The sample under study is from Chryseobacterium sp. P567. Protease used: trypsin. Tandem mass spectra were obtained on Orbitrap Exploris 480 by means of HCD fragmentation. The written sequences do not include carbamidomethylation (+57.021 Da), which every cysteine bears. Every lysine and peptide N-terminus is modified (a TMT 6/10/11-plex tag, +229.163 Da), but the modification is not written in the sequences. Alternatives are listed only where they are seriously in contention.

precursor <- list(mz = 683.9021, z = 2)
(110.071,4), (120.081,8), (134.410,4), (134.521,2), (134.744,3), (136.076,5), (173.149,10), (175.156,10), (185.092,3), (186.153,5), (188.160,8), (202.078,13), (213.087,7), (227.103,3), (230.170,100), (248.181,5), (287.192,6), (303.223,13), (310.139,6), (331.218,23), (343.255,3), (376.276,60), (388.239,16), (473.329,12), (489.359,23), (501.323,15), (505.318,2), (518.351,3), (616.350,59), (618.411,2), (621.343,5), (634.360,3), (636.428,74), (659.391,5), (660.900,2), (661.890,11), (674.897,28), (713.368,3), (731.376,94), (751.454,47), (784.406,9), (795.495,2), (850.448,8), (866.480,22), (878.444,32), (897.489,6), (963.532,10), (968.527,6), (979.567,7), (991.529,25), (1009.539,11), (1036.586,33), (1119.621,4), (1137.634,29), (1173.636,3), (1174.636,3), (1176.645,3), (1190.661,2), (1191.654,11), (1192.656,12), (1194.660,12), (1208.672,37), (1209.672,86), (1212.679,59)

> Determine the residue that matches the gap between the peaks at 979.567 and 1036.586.
The peaks are 57.019 apart, matching glycine (G) with residue mass 57.021.

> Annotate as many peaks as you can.
376.276 y_1, 489.359 y_2, 636.428 y_3, 751.454 y_4, 866.480 y_5, 979.567 y_6, 1036.586 y_7, 331.218 b_1, 388.239 b_2, 501.323 b_3, 616.350 b_4, 731.376 b_5, 878.444 b_6, 991.529 b_7, 713.368 b_5-H2O, 303.223 a_1, 473.329 a_3, 850.448 a_6, 963.532 a_7, 674.897 prec-H2O++, 120.081 imm F, 230.170 intact tag

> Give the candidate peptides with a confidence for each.
TGLDDFLK
Probability correct: 99%

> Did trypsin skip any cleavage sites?
No missed cleavages.

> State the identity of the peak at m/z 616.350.
The peak at m/z 616.350 is assigned to b_4, which represents the first 4 residues (TGLD), charge 1+.